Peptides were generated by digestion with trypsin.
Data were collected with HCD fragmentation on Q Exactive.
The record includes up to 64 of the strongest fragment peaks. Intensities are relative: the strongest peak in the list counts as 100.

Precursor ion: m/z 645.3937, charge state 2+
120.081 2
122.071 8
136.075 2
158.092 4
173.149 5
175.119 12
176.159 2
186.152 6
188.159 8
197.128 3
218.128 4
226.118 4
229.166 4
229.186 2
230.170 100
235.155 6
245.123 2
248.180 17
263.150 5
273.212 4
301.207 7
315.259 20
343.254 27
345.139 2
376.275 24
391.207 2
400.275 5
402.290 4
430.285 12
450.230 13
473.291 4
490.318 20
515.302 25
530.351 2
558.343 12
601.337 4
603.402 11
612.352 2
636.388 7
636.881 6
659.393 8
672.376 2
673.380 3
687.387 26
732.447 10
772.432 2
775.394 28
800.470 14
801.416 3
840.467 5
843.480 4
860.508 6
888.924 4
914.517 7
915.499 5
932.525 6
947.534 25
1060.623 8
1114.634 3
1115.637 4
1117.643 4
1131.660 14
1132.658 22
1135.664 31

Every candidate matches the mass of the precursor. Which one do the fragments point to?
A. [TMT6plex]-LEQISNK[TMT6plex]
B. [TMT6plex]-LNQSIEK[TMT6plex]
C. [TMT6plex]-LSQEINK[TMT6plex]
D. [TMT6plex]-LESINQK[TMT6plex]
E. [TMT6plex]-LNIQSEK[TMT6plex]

The answer is C. Per candidate, the matched b and y ions number 6 for A, 5 for B, 12 for C, 4 for D and 4 for E.

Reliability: high
Marked peaks: y1+ = 376.275; y2+ = 490.318; y3+ = 603.402; y4+ = 732.447; y5+ = 860.508; y6+ = 947.534; b1+ = 343.254; b2+ = 430.285; b3+ = 558.343; b4+ = 687.387; b5+ = 800.470; b6+ = 914.517; y2-NH3+ = 473.291; y5-NH3+ = 843.480; a1+ = 315.259; a2+ = 402.290; a3+ = 530.351; a4+ = 659.393; precursor-H2O++ = 636.388; precursor-NH3++ = 636.881; int(SQE) = 345.139; intact tag = 230.170